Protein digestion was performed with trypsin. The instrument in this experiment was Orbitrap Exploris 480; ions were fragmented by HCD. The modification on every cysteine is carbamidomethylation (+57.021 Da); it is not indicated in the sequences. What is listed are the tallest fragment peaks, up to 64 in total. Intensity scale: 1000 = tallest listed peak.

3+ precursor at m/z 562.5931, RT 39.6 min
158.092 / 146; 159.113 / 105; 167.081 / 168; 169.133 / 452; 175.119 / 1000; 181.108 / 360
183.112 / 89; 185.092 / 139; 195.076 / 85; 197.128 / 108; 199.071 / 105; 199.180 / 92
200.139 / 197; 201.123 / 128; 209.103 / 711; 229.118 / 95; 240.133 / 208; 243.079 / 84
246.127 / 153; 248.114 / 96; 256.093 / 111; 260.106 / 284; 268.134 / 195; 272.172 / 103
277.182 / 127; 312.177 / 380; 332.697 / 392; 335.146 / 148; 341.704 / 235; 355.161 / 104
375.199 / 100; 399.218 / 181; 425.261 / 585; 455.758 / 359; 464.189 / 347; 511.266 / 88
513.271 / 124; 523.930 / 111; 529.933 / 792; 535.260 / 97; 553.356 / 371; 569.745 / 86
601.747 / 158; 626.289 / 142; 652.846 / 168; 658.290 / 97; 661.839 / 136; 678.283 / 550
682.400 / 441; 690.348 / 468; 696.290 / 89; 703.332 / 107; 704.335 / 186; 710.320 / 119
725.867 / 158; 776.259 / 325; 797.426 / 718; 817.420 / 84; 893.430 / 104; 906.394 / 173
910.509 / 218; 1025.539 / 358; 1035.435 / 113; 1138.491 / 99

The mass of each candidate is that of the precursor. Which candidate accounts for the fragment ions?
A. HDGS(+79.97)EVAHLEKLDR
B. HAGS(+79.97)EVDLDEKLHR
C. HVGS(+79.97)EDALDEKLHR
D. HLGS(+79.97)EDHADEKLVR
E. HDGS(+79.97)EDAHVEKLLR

Select B (HAGS(+79.97)EVDLDEKLHR). Matched b and y ion counts: 4 for A, 15 for B, 12 for C, 1 for D and 1 for E.

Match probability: 99%
Peaks accounted for:
  175.119 y_1
  312.177 y_2
  425.261 y_3
  553.356 y_4
  277.182 y_4 2+
  682.400 y_5
  341.704 y_5 2+
  797.426 y_6
  399.218 y_6 2+
  910.509 y_7
  455.758 y_7 2+
  1025.539 y_8
  513.271 y_8 2+
  209.103 b_2
  776.259 b_7
  158.092 y_1-NH3
  332.697 y_5-H2O 2+
  661.839 y_11-H3PO4 2+
  690.348 y_12-H3PO4 2+
  725.867 y_13-H3PO4 2+
  248.114 b_3-H2O
  335.146 b_4-H3PO4
  464.189 b_5-H3PO4
  678.283 b_7-H3PO4
  906.394 b_9-H3PO4
  1035.435 b_10-H3PO4
  181.108 a_2
  529.933 precursor-H3PO4 3+
  201.123 internal-EV-CO
  229.118 internal-EV